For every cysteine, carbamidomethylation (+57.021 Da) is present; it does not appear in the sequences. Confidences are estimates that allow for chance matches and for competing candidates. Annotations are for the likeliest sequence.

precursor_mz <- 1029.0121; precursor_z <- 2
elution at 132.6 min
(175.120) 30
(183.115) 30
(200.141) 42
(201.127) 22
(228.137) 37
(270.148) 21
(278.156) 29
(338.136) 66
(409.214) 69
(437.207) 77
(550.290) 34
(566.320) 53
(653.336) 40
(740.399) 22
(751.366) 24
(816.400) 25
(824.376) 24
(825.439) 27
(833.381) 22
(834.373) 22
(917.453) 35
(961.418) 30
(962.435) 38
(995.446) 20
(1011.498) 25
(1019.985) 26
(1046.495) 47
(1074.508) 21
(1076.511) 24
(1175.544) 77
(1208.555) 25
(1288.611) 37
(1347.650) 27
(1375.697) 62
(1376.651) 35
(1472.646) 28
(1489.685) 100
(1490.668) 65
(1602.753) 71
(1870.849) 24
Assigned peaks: y1 +R = 175.12 | y5 = 653.34 | y6 +Y = 816.40 | y7 +T = 917.45 | y8 +E = 1046.50 | y9 +E = 1175.54 | y10 +L = 1288.61 | y12 +NS = 1489.69 | y13 +L = 1602.75 | b9 = 1011.50 | y12-NH3 = 1472.65 | b3-H2O = 338.14 | b4-H2O = 437.21 | b5-H2O = 550.29 | b7-H2O = 751.37 | p-H2O^2 = 1019.99
Hits: {"EPEVLNSLEETYSPFFR": 0.99}
Precursor mass error: +14.9 ppm; Backbone bonds with an ion: 9 of 16; From protein: Zinc finger CCCH domain-containing protein 14 (ZC3H14, Q6PJT7); Position in protein: 262-278; Order not shown by the fragments: E1-V4, N6-S7, S13-F16

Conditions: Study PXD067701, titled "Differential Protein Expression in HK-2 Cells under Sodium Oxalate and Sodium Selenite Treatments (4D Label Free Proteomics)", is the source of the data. The sample was sourced from Homo sapiens. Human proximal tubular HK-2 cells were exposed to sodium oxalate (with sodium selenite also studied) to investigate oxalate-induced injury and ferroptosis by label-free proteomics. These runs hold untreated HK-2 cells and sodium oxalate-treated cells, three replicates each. Experimental condition: strain: HK-2; material: cells. Proteins were subjected to digestion with trypsin. Fragmentation: HCD; instrument: Q Exactive.